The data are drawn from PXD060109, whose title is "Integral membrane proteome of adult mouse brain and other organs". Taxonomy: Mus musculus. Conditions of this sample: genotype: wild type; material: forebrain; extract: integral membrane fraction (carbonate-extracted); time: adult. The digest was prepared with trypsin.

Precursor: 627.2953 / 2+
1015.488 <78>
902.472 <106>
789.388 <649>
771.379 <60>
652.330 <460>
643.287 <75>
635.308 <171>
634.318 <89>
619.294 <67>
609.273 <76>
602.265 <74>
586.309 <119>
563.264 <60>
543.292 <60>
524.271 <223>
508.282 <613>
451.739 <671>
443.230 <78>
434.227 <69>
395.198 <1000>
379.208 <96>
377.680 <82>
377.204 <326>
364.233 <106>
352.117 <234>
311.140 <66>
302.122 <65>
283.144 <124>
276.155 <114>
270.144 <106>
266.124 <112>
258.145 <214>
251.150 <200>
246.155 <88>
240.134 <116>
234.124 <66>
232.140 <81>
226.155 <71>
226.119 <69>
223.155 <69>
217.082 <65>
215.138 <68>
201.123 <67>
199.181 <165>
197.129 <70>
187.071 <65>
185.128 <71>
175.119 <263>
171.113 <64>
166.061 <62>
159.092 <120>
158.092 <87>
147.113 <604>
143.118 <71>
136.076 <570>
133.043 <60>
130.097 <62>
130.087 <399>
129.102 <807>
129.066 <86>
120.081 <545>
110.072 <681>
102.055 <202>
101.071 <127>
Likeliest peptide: SC[Trioxidation]LLHQFTEK
Chance of being right: 90%
Modified residues: trioxidation on C2 | Formula: C53H84N14O19S | Intensity explained: 72% | Cleavages seen: 8 of 9 | Neutral mass: 1252.576 Da
Peak assignments: 101.071 = Imm-Q | 102.055 = Imm-E | 110.072 = Imm-H | 120.081 = Imm-F | 129.102 = y1-H2O | 130.087 = y1-NH3 | 147.113 = y1 | 223.155 = int. LH-CO | 251.150 = int. LH | 258.145 = y2-H2O | 266.124 = int. HQ | 276.155 = y2 | 352.117 = b3 | 364.233 = int. LLH | 377.204 = y3 | 379.208 = int. LHQ | 395.198 = y6++ | 443.230 = y7-NH3++ | 451.739 = y7++ | 508.282 = y8++ | 524.271 = y4 | 602.265 = b5 | 634.318 = y5-H2O | 635.308 = y5-NH3 | 652.330 = y5 | 771.379 = y6-H2O | 789.388 = y6 | 902.472 = y7